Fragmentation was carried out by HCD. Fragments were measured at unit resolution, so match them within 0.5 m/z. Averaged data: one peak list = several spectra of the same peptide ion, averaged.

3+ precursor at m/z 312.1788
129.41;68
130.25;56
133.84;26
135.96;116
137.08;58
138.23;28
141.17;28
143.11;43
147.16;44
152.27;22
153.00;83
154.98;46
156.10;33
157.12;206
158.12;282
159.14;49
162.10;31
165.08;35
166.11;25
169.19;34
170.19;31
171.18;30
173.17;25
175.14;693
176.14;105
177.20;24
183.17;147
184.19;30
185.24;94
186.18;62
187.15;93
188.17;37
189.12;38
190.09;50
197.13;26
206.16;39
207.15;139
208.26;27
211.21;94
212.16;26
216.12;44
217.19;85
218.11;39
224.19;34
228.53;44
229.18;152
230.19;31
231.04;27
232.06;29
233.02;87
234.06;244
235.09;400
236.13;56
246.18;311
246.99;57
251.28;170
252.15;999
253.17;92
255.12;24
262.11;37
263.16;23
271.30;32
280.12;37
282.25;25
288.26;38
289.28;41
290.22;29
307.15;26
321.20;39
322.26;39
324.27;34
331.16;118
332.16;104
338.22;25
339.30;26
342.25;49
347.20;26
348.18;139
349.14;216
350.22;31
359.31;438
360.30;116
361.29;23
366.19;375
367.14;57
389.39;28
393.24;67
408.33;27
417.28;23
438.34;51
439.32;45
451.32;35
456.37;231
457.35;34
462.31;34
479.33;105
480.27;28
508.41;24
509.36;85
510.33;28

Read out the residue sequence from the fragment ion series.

Given a precursor m/z of 312.1788 and a charge of 3+, the neutral mass equals 933.515 Da.

y fragments, read from the C-terminus, starting with one water and one proton (19.018):
y1 175.14: +156.12 = R
y2 246.18: +71.04 = A
y3 359.31: +113.13 = L/I
y4 456.37: +97.06 = P
Mass difference, last y ion to MH+: 478.15 = a gap of unknown composition

The b series goes from the N-terminus, and its starting value is a proton (1.007):
b2 252.15: +251.14 = a gap that could be H + N
b3 366.19: +114.04 = N
b4 479.33: +113.14 = L/I

What the steps support is <gap 251.14>NLPLAR; they leave the rest open. L stands for leucine or isoleucine, which have the same mass.

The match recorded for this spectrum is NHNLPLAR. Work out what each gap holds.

The gap of 251.14 is NH, calculated 251.102.
Total: 933.514 Da calculated, 933.515 Da from the precursor.

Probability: 99%
Peak assignments: 252.15 [b2], 175.14 [y1], 359.31 [y3], 235.09 [b2-NH3], 366.19 [b3], 246.18 [y2], 158.12 [y1-NH3], 456.37 [y4], 349.14 [b3-NH3], 157.12 [y1-H2O], 348.18 [b3-H2O], 360.30 [y3 13C], 479.33 [b4], 367.14 [b3 13C], 457.35 [y4 13C], 350.22 [b3-NH3 13C], 480.27 [b4 13C]